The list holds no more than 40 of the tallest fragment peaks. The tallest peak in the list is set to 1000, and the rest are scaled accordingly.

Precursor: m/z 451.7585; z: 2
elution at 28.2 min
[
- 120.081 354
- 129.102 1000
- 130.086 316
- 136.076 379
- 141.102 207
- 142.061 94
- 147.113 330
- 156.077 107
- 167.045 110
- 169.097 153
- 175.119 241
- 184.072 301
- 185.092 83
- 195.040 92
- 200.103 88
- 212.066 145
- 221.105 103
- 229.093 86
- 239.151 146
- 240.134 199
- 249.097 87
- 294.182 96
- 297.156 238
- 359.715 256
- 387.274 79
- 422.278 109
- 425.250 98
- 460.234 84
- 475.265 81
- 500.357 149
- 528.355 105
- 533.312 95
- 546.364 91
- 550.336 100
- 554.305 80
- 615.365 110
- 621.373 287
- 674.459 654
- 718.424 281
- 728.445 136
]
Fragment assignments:
| m/z | ion |
|---|---|
| 120.081 | imm(F) |
| 129.102 | y1-H2O |
| 130.086 | y1-NH3 |
| 147.113 | y1 |
| 185.092 | b2 |
| 240.134 | int. APA |
| 294.182 | y2 |
| 297.156 | int. PAQ |
| 359.715 | y6++ |
| 422.278 | y3 |
| 425.250 | int. PAQK |
| 475.265 | int. AQKF |
| 533.312 | y4-NH3 |
| 550.336 | y4 |
| 621.373 | y5 |
| 718.424 | y6 |
ID: [+42.0106]-AAPAQKFK (confidence 0.99)
Formula: C42H67N11O11; Matched intensity: 51%; Bond coverage: 6 of 7; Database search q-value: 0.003; Measured neutral mass: 901.502 Da; Stretches of unproven order: A1-A2

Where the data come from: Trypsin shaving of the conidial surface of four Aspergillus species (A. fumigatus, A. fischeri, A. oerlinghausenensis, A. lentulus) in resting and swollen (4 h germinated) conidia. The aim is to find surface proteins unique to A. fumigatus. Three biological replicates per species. Recorded for this sample: material: conidial surface peptides (trypsin shaving); medium: potato dextrose agar. Proteins were subjected to digestion with trypsin. For these measurements the instrument was Q Exactive HF.